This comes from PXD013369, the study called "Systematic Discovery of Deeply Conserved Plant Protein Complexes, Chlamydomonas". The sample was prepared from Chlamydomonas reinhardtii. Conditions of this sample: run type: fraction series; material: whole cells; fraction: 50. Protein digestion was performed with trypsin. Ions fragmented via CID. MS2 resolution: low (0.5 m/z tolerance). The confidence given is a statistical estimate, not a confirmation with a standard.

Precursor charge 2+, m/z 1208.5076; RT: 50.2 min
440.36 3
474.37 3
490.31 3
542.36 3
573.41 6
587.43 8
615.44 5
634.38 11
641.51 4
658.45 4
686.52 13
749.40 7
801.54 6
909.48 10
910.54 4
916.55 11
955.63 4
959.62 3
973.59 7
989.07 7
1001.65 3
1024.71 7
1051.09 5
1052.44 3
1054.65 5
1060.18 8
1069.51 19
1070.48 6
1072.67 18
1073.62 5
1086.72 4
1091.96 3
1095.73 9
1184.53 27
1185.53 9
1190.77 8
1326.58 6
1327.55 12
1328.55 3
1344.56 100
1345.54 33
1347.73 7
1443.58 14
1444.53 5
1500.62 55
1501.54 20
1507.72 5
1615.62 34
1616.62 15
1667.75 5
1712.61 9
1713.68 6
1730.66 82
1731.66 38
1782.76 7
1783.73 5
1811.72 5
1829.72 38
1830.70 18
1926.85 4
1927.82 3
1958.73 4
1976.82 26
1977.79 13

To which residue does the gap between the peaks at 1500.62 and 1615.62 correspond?
Spacing 115.00 -> aspartate (D), residue mass 115.03.

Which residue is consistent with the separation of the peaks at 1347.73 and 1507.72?
Gap of 159.99 observed, consistent with residue mass 160.03 for cysteine (C) with carbamidomethylation.

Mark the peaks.
| m/z | ion |
|---|---|
| 440.36 | b(5)+ |
| 490.31 | y(4)+ |
| 587.43 | b(6)+ |
| 634.38 | y(6)+ |
| 658.45 | a(7)+ |
| 686.52 | b(7)+ |
| 749.40 | y(7)+ |
| 801.54 | b(8)+ |
| 909.48 | y(8)+ |
| 910.54 | y(8)+ 13C |
| 916.55 | b(9)+ |
| 955.63 | b(10)-H2O+ |
| 973.59 | b(10)+ |
| 989.07 | y(17)++ |
| 1024.71 | y(18)++ |
| 1051.09 | y(19)-H2O++ |
| 1052.44 | y(9)-NH3+ |
| 1054.65 | b(11)-H2O+ |
| 1060.18 | y(19)++ |
| 1069.51 | y(9)+ |
| 1070.48 | y(9)+ 13C |
| 1072.67 | b(11)+ |
| 1073.62 | b(11)+ 13C |
| 1095.73 | y(20)++ |
| 1184.53 | y(10)+ |
| 1185.53 | y(10)+ 13C |
| 1326.58 | y(11)-H2O+ |
| 1327.55 | y(11)-NH3+ |
| 1328.55 | y(11)-NH3+ 13C |
| 1344.56 | y(11)+ |
| 1345.54 | y(11)+ 13C |
| 1347.73 | b(13)+ |
| 1443.58 | y(12)+ |
| 1444.53 | y(12)+ 13C |
| 1500.62 | y(13)+ |
| 1501.54 | y(13)+ 13C |
| 1507.72 | b(14)+ |
| 1615.62 | y(14)+ |
| 1616.62 | y(14)+ 13C |
| 1667.75 | b(15)+ |
| 1712.61 | y(15)-H2O+ |
| 1730.66 | y(15)+ |
| 1731.66 | y(15)+ 13C |
| 1782.76 | b(16)+ |
| 1783.73 | b(16)+ 13C |
| 1811.72 | y(16)-H2O+ |
| 1829.72 | y(16)+ |
| 1830.70 | y(16)+ 13C |
| 1926.85 | b(18)+ |
| 1927.82 | b(18)+ 13C |
| 1958.73 | y(17)-H2O+ |
| 1976.82 | y(17)+ |
| 1977.79 | y(17)+ 13C |

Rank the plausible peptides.
LLAAAFVDDGVC[+57.0215]DC[+57.0215]C[+57.0215]DGSDEVK
Match probability: 99%

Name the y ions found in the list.
y4, y6, y7, y8, y9, y10, y11, y12, y13, y14, y15, y16, y17, y18, y19 and y20.

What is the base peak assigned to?
m/z: 1344.56 | Ion: y(11)+ | Description: the last 11 residues (CDCCDGSDEVK), charge 1+